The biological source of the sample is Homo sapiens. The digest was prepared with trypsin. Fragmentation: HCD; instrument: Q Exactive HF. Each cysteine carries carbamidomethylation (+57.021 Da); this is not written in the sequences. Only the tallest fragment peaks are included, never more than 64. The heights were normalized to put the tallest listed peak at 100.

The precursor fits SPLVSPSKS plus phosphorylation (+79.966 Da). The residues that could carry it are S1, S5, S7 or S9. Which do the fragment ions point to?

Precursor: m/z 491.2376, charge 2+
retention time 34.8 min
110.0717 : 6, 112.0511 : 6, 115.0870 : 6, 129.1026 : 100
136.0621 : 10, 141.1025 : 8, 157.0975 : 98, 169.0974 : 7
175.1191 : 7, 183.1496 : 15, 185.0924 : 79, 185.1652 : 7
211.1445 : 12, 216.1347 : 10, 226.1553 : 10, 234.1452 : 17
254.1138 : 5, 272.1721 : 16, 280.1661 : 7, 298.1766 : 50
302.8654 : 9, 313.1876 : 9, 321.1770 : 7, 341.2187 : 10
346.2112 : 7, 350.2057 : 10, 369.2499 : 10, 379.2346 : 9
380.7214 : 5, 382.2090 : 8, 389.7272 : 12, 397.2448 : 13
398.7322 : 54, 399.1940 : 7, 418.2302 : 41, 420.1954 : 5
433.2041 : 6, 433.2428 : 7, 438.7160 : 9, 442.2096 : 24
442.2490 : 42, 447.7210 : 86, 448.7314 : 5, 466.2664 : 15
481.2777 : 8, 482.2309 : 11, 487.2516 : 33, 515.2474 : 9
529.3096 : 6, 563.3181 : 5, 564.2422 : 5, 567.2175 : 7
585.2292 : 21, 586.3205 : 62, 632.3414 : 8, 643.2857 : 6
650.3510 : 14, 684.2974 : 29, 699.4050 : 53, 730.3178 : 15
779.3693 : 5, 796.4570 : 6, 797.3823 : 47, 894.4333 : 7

Site assignment: S5 (SPLVS[Phospho]PSKS). Localization to S5 is in line with y3 at 321.1770, y4 at 418.2302 and b5 at 564.2422; localization to S7 is not. Putting the modification on S5 matches b2 at 185.0924, b3 at 298.1766 and y8++ at 447.7210; putting it on S1 does not. It is S5, and not S9, that fits y2 at 234.1452, y3 at 321.1770 and y4 at 418.2302.

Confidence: very strong, 99%
Fragment annotation: 157.0975 [a2], 183.1496 [int(PL-CO)], 185.0924 [b2], 211.1445 [int(PL)], 216.1347 [y2-H2O], 234.1452 [y2], 280.1661 [b3-H2O], 298.1766 [b3], 313.1876 [int(PSK)], 321.1770 [y3], 350.2057 [y7-H3PO4++], 369.2499 [a4], 379.2346 [b4-H2O], 389.7272 [b8-H3PO4++], 397.2448 [b4], 398.7322 [y8-H3PO4++], 399.1940 [y7++], 418.2302 [y4], 438.7160 [b8++], 442.2490 [parent-H3PO4++], 447.7210 [y8++], 466.2664 [b5-H3PO4], 482.2309 [parent-H2O++], 487.2516 [y5-H3PO4], 563.3181 [b6-H3PO4], 564.2422 [b5], 567.2175 [y5-H2O], 585.2292 [y5], 586.3205 [y6-H3PO4], 643.2857 [b6-H2O], 650.3510 [b7-H3PO4], 684.2974 [y6], 699.4050 [y7-H3PO4], 730.3178 [b7-H2O], 779.3693 [y7-H2O], 796.4570 [y8-H3PO4], 797.3823 [y7], 894.4333 [y8]